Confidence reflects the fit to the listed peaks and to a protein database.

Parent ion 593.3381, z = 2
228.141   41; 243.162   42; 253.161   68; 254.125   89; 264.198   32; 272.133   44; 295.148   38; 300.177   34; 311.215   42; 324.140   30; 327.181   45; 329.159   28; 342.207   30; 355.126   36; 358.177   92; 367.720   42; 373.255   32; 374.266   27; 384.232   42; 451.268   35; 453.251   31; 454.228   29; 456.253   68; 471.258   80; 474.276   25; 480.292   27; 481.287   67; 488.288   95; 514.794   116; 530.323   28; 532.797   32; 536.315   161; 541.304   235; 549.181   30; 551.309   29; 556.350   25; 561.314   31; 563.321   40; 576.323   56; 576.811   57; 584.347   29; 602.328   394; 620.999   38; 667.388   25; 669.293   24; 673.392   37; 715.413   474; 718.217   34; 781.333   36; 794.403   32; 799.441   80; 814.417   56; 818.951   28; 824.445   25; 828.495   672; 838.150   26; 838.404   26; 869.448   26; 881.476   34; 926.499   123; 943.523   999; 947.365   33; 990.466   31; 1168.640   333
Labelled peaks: 943.523: y8, 828.495: y7, 715.413: y6, 602.328: y5, 536.315: y9++, 926.499: y8-NH3, 488.288: y4, 358.177: b3, 471.258: b4, 373.255: y3, 453.251: b4-H2O, 454.228: b4-NH3, 584.347: b5, 556.350: a5
Sequence: NKDLINDVVR
Match confidence: 99%
Also possible: none in contention
Modifications: none | Elemental formula: C50H88N16O17 | Intensity explained: 56% | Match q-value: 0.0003 | Protein: 60S ribosomal protein L36 (RPL36, A0A113RPX4) | Position in protein: 40-49 | Precursor neutral mass: 1184.662 Da

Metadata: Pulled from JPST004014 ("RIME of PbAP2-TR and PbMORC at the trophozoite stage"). Origin (species): Plasmodium berghei. Sample conditions: material: parasites from infected mouse whole blood; time: 12 h post infection (trophozoite stage); extract: anti-GFP chromatin immunoprecipitation (RIME). The proteins had been digested by trypsin.